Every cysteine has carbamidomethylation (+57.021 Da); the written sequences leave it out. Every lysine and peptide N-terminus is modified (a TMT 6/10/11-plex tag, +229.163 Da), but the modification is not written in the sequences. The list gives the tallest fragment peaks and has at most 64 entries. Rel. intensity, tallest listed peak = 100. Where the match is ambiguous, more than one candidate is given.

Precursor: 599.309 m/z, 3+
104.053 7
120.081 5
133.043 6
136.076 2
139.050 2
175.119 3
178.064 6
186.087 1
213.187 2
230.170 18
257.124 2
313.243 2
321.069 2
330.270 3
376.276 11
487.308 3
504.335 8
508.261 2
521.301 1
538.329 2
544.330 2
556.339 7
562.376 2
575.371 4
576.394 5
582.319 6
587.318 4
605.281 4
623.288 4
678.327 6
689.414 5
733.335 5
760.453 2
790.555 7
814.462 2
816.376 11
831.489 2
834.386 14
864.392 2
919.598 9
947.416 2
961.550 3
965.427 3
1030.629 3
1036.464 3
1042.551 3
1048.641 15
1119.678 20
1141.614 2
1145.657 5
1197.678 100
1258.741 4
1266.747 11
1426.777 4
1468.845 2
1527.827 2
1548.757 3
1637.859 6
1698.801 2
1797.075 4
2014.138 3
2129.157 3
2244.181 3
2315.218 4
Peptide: EMDQTMAANAQK (confidence 0.99)
Mods: only the fixed ones
Molecular formula: C68[13C]8H128N18[15N]2O25S2
Theoretical neutral mass: 1794.9010 Da
Intensity explained: 27%
Bonds covered: 9 of 11
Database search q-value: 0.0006
From protein: UMP-CMP kinase (CMPK1, P30085)
Residues: 75-86
Residues whose order the peaks leave open: E1-D3
Annotation:
104.053 7 imm. M
120.081 5 unknown
133.043 6 unknown
136.076 2 unknown
139.050 2 unknown
175.119 3 unknown
178.064 6 unknown
186.087 1 unknown
213.187 2 unknown
230.170 18 whole tag
257.124 2 internal-AAN
313.243 2 unknown
321.069 2 unknown
330.270 3 unknown
376.276 11 y1
487.308 3 y2-NH3
504.335 8 y2
508.261 2 unknown
521.301 1 unknown
538.329 2 unknown
544.330 2 unknown
556.339 7 unknown
562.376 2 unknown
575.371 4 y3
576.394 5 unknown
582.319 6 unknown
587.318 4 y9-H2O^2
605.281 4 b3
623.288 4 unknown
678.327 6 unknown
689.414 5 y4
733.335 5 b4
760.453 2 y5
790.555 7 unknown
814.462 2 y6-NH3
816.376 11 b5-H2O
831.489 2 y6
834.386 14 b5
864.392 2 unknown
919.598 9 unknown
947.416 2 b6-H2O
961.550 3 unknown
965.427 3 b6
1030.629 3 unknown
1036.464 3 b7
1042.551 3 unknown
1048.641 15 unknown
1119.678 20 unknown
1141.614 2 unknown
1145.657 5 unknown
1197.678 100 unknown
1258.741 4 unknown
1266.747 11 unknown
1426.777 4 unknown
1468.845 2 unknown
1527.827 2 unknown
1548.757 3 unknown
1637.859 6 unknown
1698.801 2 unknown
1797.075 4 unknown
2014.138 3 unknown
2129.157 3 unknown
2244.181 3 unknown
2315.218 4 unknown

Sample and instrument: Sample from Homo sapiens. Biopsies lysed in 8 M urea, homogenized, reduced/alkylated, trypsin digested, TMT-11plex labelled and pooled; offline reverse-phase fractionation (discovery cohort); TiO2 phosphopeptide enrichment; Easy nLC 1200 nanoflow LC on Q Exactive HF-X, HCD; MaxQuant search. Experimental condition: material: esophageal biopsy; multiplexed: Barrett's esophagus, paired adjacent normal and non-Barrett's control biopsies. The protease used was trypsin. The instrument was Q Exactive HF-X. Fragment m/z values are singly charged equivalents where a charge could be assigned, and as recorded otherwise.